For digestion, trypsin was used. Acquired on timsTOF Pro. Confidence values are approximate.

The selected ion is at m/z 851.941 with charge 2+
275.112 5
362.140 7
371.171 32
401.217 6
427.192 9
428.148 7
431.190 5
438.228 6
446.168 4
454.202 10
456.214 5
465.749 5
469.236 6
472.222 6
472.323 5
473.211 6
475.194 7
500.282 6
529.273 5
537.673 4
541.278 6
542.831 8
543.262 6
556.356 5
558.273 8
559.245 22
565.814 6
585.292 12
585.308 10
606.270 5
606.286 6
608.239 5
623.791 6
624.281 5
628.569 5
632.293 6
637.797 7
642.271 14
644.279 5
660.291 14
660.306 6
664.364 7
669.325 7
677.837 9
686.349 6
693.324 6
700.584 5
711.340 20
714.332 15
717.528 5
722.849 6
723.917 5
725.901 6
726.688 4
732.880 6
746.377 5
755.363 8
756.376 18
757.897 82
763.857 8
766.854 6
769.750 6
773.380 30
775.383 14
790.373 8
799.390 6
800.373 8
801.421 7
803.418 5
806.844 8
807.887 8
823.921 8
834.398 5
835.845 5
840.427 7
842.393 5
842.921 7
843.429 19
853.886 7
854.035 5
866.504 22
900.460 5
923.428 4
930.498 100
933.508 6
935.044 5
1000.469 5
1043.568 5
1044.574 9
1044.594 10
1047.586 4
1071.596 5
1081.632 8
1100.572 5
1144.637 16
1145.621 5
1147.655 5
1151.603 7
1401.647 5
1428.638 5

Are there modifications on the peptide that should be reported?
Yes, it bears carbamidomethylation on C4 and oxidation on M11.

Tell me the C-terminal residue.
Residue: arginine (R).

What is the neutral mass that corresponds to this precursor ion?
That works out to 1701.867 Da: (m/z − 1.00728) × 2.

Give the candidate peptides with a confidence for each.
TSPC[Carbamidomethyl]LTLPDVM[Oxidation]LLAR
Match confidence: firm
Other contenders: none

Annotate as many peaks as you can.
y(8) (930.498); y(13)++ (757.897); internal PC[Carbamidomethyl]L (371.171); b(7) (773.380); b(5) (559.245); y(8)-CH4SO (866.504); parent-NH3++ (843.429); y(10) (1144.637); b(7)-H2O (755.363); parent-H2O++ (842.921); y(14)++ (801.421); b(4)-H2O (428.148); b(6) (660.306); internal PC[Carbamidomethyl]LT (472.222); y(13)-CH4SO++ (725.901); y(4) (472.323); y(8)++ (465.749); y(9) (1043.568); b(4) (446.168)